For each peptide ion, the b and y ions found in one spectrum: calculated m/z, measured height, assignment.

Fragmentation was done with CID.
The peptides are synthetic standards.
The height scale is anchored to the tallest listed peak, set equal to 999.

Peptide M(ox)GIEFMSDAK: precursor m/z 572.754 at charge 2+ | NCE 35
205.064|97 b2
218.150|94 y2
276.128|3 y5++
318.148|449 b3
333.177|36 y3
414.184|7 y7++
420.209|166 y4
447.191|136 b4
470.726|22 y8++
499.237|19 y9++
551.249|221 y5
594.259|50 b5
698.318|407 y6
725.300|70 b6
812.332|25 b7
827.360|999 y7
927.359|145 b8
940.444|105 y8
997.466|73 y9
998.396|55 b9

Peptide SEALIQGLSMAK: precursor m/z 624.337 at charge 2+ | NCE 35
217.082|170 b2
218.150|53 y2
288.119|299 b3
349.190|165 y3
401.203|341 b4
424.239|20 y8++
436.222|615 y4
480.781|16 y9++
514.287|465 b5
516.299|164 y10++
549.307|83 y5
606.328|722 y6
642.346|193 b6
699.367|64 b7
734.387|999 y7
812.451|410 b8
847.471|741 y8
899.483|163 b9
960.555|214 y9
1030.524|56 b10
1031.592|311 y10
1101.561|232 b11

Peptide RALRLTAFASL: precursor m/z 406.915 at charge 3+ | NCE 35
132.102|87 y1
171.118|1 b3++
219.134|99 y2
228.146|1 b2
249.169|2 b4++
290.171|9 y3
305.711|1 b5++
341.230|18 b3
356.235|4 b6++
391.753|49 b7++
437.239|3 y4
465.288|58 b8++
496.300|1 y9++
497.331|1 b4
500.806|392 b9++
508.277|1 y5
531.819|1 y10++
544.322|999 b10++
609.324|7 y6
610.415|1 b5
929.568|1 b8
1087.637|1 b10

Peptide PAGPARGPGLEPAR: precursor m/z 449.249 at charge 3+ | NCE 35
169.097|186 b2
172.108|6 y3++
175.119|27 y1
226.119|73 b3
246.156|4 y2
275.658|26 b6++
293.171|2 y5++
304.169|9 b7++
321.682|1 y6++
323.171|3 b4
343.209|157 y3
352.696|7 b8++
370.208|15 y7++
394.208|8 b5
437.748|33 b10++
472.251|33 y4
476.770|15 y9++
502.270|65 b11++
550.310|14 b6
550.796|14 b12++
585.336|9 y5
586.315|14 b13++
607.331|6 b7
624.844|999 y13++
642.357|13 y6
704.384|1 b8
739.410|8 y7
761.405|4 b9
796.431|25 y8
874.489|4 b10
1003.532|8 b11
1023.569|1 y10

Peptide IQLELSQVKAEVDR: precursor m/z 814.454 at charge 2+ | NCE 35
242.150|78 b2
290.146|36 y2
355.234|96 b3
389.214|164 y3
472.762|1 y8++
484.277|176 b4
516.278|54 y9++
518.257|195 y4
520.311|4 b9++
572.820|142 y10++
589.294|600 y5
597.361|67 b5
620.351|6 b11++
637.341|180 y11++
684.393|64 b6
693.883|999 y12++
717.389|635 y6
727.398|16 b13++
757.912|260 y13++
816.457|16 y7
911.520|217 b8
944.516|303 y8
1031.548|944 y9
1039.615|31 b9
1110.652|154 b10
1144.632|568 y10
1239.694|146 b11
1273.675|354 y11
1338.763|48 b12
1386.759|401 y12
1453.790|251 b13
1514.817|3 y13

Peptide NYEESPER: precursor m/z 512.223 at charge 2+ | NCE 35
175.119|14 y1
244.627|3 y4++
278.114|421 b2
304.162|5 y2
373.669|10 y6++
401.214|136 y3
407.156|210 b3
455.201|144 y7++
488.246|290 y4
536.199|132 b4
617.289|373 y5
623.231|54 b5
720.284|2 b6
746.332|999 y6
849.326|16 b7
909.395|6 y7

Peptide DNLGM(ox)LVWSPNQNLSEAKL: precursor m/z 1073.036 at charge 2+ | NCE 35
331.234|13 y3
343.161|18 b3
400.183|4 b4
460.277|21 y4
547.218|109 b5
547.309|109 y5
557.299|16 y10++
660.302|82 b6
660.393|82 y6
743.388|82 y13++
759.371|194 b7
774.436|51 y7
873.448|25 y15++
901.959|81 y16++
902.494|60 y8
945.450|286 b8
958.501|148 y17++
1007.489|352 b18++
1015.522|290 y18++
1016.537|169 y9
1032.482|217 b9
1113.590|579 y10
1129.535|9 b10
1200.622|999 y11
1243.578|23 b11
1371.636|45 b12
1386.701|876 y12
1485.679|201 b13
1485.770|201 y13
1598.763|128 b14
1598.854|128 y14
1685.795|26 b15
1745.889|14 y15
1802.911|11 y16
1814.838|47 b16
1885.875|64 b17
1915.995|2 y17

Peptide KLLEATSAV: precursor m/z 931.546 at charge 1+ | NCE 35
276.155|1 y3
355.270|21 b3
377.203|7 y4
448.240|32 y5
484.313|96 b4
555.350|189 b5
577.283|23 y6
656.398|227 b6
690.367|39 y7
743.430|318 b7
803.451|14 y8
814.467|999 b8

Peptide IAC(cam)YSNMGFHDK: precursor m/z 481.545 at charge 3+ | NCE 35
147.113|20 y1
185.128|63 b2
200.103|9 y3++
262.140|13 y2
273.637|5 y4++
302.148|3 y5++
345.159|25 b3
399.199|21 y3
424.690|72 y7++
468.206|58 y8++
508.222|6 b4
546.267|44 y4
549.737|133 y9++
591.247|39 b10++
603.289|33 y5
629.753|999 y10++
665.271|290 y11++
709.297|19 b6
734.329|40 y6
848.372|13 y7
897.359|2 b8
935.404|4 y8
1098.467|2 y9

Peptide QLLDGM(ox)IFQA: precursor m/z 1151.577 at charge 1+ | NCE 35
365.182|39 y3
470.261|26 b4
478.266|51 y4
527.282|5 b5
625.301|54 y5
674.318|198 b6
682.323|171 y6
787.402|359 b7
797.350|222 y7
910.434|404 y8
934.470|497 b8
1023.518|20 y9
1062.529|999 b9